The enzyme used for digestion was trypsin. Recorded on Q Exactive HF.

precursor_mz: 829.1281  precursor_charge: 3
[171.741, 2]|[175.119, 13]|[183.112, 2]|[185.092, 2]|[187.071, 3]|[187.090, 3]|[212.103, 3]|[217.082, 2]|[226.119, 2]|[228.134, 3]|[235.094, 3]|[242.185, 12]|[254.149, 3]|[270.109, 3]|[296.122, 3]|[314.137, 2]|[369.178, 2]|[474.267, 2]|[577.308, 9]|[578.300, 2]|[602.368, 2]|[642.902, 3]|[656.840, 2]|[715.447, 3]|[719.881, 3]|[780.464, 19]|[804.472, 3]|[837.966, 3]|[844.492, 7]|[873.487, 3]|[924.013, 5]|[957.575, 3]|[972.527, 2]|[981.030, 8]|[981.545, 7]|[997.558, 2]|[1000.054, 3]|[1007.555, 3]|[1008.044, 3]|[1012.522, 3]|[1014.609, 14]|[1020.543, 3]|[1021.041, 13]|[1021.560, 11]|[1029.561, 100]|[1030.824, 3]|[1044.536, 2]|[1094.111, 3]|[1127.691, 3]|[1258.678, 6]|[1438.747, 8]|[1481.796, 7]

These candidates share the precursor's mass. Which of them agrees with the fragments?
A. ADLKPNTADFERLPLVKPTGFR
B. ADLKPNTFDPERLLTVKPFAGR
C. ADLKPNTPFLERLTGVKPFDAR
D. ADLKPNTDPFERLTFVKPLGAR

Best fit: A

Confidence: secure, 99%
Peak identities: 175.119 = y1; 187.071 = b2; 212.103 = internal PN; 242.185 = internal LK; 254.149 = b5-H2O^2; 577.308 = y5; 780.464 = y13^2; 804.472 = y7; 837.966 = y14^2; 873.487 = y15^2; 924.013 = y16^2; 972.527 = y17-NH3^2; 981.030 = y17^2; 1014.609 = y9; 1020.543 = y18-H2O^2; 1021.041 = y18-NH3^2; 1029.561 = y18^2; 1127.691 = y10